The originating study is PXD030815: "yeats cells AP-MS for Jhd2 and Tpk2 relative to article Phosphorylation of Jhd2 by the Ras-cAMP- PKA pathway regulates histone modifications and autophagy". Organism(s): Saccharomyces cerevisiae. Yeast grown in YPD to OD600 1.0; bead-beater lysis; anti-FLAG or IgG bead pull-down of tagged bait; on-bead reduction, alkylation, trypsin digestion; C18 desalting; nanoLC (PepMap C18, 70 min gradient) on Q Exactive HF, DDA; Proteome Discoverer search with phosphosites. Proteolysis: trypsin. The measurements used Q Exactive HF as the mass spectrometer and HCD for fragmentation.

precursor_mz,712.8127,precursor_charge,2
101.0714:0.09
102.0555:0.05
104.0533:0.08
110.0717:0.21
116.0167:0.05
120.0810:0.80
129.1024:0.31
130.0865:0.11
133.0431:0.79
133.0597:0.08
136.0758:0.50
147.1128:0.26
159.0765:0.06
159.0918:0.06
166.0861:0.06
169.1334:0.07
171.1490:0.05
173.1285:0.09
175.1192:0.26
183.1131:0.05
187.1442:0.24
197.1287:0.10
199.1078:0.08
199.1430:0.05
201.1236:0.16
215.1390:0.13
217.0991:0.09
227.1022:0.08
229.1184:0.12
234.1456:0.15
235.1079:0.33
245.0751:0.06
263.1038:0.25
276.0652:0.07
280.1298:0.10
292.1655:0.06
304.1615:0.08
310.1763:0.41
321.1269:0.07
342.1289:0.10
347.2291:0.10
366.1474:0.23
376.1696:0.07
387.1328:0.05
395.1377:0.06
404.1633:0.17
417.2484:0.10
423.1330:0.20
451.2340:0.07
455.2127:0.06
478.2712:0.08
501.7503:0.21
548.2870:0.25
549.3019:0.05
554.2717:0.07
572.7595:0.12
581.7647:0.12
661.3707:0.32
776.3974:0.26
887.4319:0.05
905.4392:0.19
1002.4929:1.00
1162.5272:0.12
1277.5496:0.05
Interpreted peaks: imm(E) = 102.0555, imm(M) = 104.0533, imm(F) = 120.0810, imm(C(cam)) = 133.0431, y1 = 175.1192, internal-PE-CO = 199.1078, internal-DI-CO = 201.1236, internal-PE = 227.1022, internal-DI = 229.1184, a2 = 235.1079, internal-ED = 245.0751, b2 = 263.1038, internal-DC(cam) = 276.0652, y2 = 304.1615, internal-PED = 342.1289, internal-C(cam)PE = 387.1328, a3 = 395.1377, y3 = 417.2484, b3 = 423.1330, internal-PEDI = 455.2127, y8^2 = 501.7503, y4 = 548.2870, y9-H2O^2 = 572.7595, y9^2 = 581.7647, y5 = 661.3707, y6 = 776.3974, y7-H2O = 887.4319, y7 = 905.4392, y8 = 1002.4929, y9 = 1162.5272, y10 = 1277.5496
What it could be:
* FDC(cam)PEDIMLER, probability 99%
Calculated mass: 1423.6112 Da; Error: -0.2 ppm; Cleavages seen: 10 of 10; Protein match: Uridylate kinase (URA6, P15700); Protein positions: 128-138; Precursor neutral mass: 1423.611 Da; Order not shown by the fragments: none